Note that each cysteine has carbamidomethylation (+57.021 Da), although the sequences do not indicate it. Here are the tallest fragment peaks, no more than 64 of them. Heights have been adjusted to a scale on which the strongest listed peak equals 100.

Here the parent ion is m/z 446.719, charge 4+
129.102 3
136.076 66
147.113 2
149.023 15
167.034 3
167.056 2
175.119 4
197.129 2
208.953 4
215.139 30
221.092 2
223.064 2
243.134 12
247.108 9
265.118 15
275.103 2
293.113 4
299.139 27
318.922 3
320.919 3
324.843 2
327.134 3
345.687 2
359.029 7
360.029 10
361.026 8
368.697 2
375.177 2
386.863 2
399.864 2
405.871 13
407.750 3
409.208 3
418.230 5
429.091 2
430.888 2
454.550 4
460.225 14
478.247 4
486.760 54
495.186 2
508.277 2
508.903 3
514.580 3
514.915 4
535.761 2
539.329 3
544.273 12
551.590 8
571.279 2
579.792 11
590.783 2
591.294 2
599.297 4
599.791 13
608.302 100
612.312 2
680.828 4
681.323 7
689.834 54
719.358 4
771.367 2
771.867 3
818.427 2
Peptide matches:
* LEYYGADHVQYRNR	firm
Mods: none
Chemical formula: C79H114N24O24
Monoisotopic mass: 1782.8438 Da
Explained intensity: 81%
Order taken from the database: L1-E2, Q10-N13
Matched peaks: 136.08 [imm Y]; 175.12 [y1]; 215.14 [a2]; 221.09 [int YG]; 243.13 [b2]; 265.12 [int EY-CO]; 275.10 [int EY-H2O]; 293.11 [int EY]; 299.14 [int YY-CO]; 324.84 [y7+++]; 327.13 [int YY]; 368.70 [y5++]; 386.86 [y9+++]; 405.87 [y10+++]; 418.23 [y6++]; 460.23 [y11+++]; 478.25 [y7-NH3++]; 486.76 [y7++]; 514.58 [y12+++]; 514.92 [y12+++ iso1]; 535.76 [y8-NH3++]; 544.27 [y8++]; 571.28 [y9-NH3++]; 579.79 [y9++]; 591.29 [y4-NH3]; 599.30 [y10-H2O++]; 599.79 [y10-NH3++]; 608.30 [y10++]; 680.83 [y11-H2O++]; 681.32 [y11-NH3++]; 689.83 [y11++]; 719.36 [y5-NH3]; 771.37 [y12++]; 771.87 [y12++ iso1]; 818.43 [y6-NH3]

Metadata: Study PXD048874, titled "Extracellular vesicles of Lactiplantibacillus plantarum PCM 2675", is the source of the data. Recorded for this sample: organism: Lactiplantibacillus plantarum; strain: PCM 2675; material: extracellular vesicles; medium: MRS agar. Peptides were produced with trypsin as the protease. Mass spectrometer: Q Exactive HF.